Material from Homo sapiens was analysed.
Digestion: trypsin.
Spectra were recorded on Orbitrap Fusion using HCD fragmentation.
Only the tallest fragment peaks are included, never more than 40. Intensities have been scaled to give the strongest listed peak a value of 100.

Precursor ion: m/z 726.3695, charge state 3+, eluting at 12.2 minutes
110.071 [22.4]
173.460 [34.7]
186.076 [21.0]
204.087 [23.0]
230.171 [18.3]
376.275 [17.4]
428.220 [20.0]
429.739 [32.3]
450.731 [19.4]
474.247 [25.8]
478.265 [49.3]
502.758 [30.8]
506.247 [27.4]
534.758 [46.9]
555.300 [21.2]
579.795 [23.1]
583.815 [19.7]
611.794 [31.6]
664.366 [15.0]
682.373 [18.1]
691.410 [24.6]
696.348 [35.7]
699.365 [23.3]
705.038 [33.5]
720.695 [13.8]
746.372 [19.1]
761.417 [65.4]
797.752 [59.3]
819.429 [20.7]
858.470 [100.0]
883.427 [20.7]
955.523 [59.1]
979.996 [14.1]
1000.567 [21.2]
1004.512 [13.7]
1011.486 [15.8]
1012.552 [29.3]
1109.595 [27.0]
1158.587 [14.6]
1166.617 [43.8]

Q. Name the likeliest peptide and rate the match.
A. (tmt)-AGPM(ox)GSHQGPGPPPC(cam)QK(tmt) - 99%

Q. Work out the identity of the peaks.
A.
  376.28 y1
  664.37 y3
  761.42 y4
  858.47 y5
  429.74 y5++
  955.52 y6
  478.27 y6++
  1012.55 y7
  1109.60 y8
  555.30 y8++
  1166.62 y9
  583.82 y9++
  746.37 b6
  883.43 b7
  1011.49 b8
  506.25 b8++
  534.76 b9++
  611.79 b11++
  682.37 b6-CH4SO
  819.43 b7-CH4SO
  1004.51 b9-CH4SO
  1158.59 b11-CH4SO
  705.04 prec-CH4SO+++
  720.70 prec-NH3+++
  110.07 imm. H
  230.17 intact tag

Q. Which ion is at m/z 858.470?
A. Ion y5 is the peak at m/z 858.470: the last 5 residues (PPCQK), charge 1+.